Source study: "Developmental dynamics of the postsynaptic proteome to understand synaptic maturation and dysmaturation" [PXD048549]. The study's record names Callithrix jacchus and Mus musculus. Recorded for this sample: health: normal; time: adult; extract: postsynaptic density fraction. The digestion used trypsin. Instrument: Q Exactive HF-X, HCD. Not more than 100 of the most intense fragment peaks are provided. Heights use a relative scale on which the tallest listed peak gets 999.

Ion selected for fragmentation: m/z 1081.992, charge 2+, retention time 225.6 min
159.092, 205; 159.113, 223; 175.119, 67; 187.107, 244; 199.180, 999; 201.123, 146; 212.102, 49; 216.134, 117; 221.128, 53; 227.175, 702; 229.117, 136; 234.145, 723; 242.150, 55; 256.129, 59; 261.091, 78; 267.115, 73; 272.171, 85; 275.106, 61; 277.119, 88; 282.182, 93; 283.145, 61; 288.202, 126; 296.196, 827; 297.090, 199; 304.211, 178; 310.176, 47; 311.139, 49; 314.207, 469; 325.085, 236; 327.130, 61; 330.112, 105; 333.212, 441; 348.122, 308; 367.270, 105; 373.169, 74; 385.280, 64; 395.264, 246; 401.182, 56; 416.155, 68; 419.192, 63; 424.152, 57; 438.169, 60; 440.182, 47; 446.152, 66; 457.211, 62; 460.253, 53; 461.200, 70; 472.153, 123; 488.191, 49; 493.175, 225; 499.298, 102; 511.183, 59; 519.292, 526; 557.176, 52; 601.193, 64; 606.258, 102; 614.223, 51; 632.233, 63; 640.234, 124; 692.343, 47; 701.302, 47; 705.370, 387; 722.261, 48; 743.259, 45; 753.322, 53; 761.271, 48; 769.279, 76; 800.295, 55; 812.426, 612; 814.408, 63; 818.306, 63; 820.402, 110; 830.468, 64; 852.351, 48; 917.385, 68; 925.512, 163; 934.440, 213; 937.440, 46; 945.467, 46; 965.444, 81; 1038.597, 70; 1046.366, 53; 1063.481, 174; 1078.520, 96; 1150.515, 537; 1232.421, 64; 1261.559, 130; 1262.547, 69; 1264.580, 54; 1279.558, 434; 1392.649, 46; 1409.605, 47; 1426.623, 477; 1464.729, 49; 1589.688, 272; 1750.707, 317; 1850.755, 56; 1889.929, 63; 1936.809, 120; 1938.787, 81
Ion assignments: [(234.145, "y(2)"), (333.212, "y(3)"), (519.292, "y(4)"), (705.370, "y(5)"), (820.402, "y(6)"), (934.440, "y(7)"), (1063.481, "y(8)"), (1150.515, "y(9)"), (1279.558, "y(10)"), (1426.623, "y(11)"), (1589.688, "y(12)"), (1750.707, "y(13)"), (1936.809, "y(15)"), (227.175, "b(2)"), (314.207, "b(3)"), (216.134, "y(2)-H2O"), (1409.605, "y(11)-NH3"), (296.196, "b(3)-H2O"), (395.264, "b(4)-H2O"), (199.180, "a(2)"), (159.113, "int SV-CO"), (187.107, "int SV"), (201.123, "int IS"), (261.091, "int VC(+58.01)"), (277.119, "int FE"), (283.145, "int YF-CO"), (297.090, "int C(+58.01)Y-CO"), (311.139, "int YF"), (325.085, "int C(+58.01)Y"), (330.112, "int SVC(+58.01)-H2O"), (348.122, "int SVC(+58.01)"), (416.155, "int NDW"), (424.152, "int VC(+58.01)Y"), (440.182, "int YFE"), (446.152, "int SEND"), (472.153, "int C(+58.01)YF"), (488.191, "int DWW"), (511.183, "int SVC(+58.01)Y"), (601.193, "int C(+58.01)YFE"), (159.092, "imm W")]
Proposed peptide: LISVC(+58.01)YFESENDWWVSK
ID confidence: near certain
Calculated monoisotopic mass: 2161.9667 Da
Explained intensity: 68%
Order taken from the database: S16-K17